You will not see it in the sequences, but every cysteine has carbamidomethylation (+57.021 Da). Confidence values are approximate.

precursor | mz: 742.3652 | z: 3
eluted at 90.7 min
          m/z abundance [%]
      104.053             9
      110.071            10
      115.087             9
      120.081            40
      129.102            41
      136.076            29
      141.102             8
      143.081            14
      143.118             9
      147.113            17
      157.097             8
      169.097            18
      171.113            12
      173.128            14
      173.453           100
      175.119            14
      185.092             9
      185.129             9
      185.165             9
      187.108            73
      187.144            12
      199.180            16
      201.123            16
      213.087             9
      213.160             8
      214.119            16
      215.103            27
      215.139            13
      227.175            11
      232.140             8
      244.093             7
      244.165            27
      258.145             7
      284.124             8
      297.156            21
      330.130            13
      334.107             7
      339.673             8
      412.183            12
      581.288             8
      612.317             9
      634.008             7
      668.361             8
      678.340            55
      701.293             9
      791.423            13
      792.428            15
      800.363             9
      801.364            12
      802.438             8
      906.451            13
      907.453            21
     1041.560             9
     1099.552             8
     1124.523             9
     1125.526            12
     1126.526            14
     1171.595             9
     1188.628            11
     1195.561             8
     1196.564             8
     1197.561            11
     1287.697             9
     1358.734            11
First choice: AAAMSDATVIVASMDLPFAMGR
Chance of being right: 90%
Modified residues: none | Calculated mass: 2224.0690 Da | Explained intensity: 30% | Bonds covered: 10 of 21 | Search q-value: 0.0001 | From protein: Thiol peroxidase (tpx, A0AA86E3E9) | Residues: 71-92 | Taxon: Sulfurospirillum multivorans | Precursor neutral mass: 2224.074 Da | Order taken from the database: M4-V11, S13-M14, F18-M20
Ions assigned: y1 (175.12); y2 (232.14); y5 (581.29); y6 (678.34); y6²⁺ (339.67); y7 (791.42); y8 (906.45); y10 (1124.52); y11 (1195.56); b2 (143.08); b3 (214.12); b8-H2O (701.29); b9-H2O (800.36); a2 (115.09); VAS internal (258.15); MSD internal (334.11); imm. M (104.05); imm. F (120.08); y10 M+1 (1125.53); y10 M+2 (1126.53); y11 M+1 (1196.56); y11 M+2 (1197.56)

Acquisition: Species in the dataset: Sulfurospirillum multivorans and Sulfurospirillum cavolei NBRC 109482. Recorded for this sample: material: cells; extract: crude extract, short SDS gel cleanup. Digest: trypsin. Mass spectrometer Orbitrap Fusion, fragmentation HCD.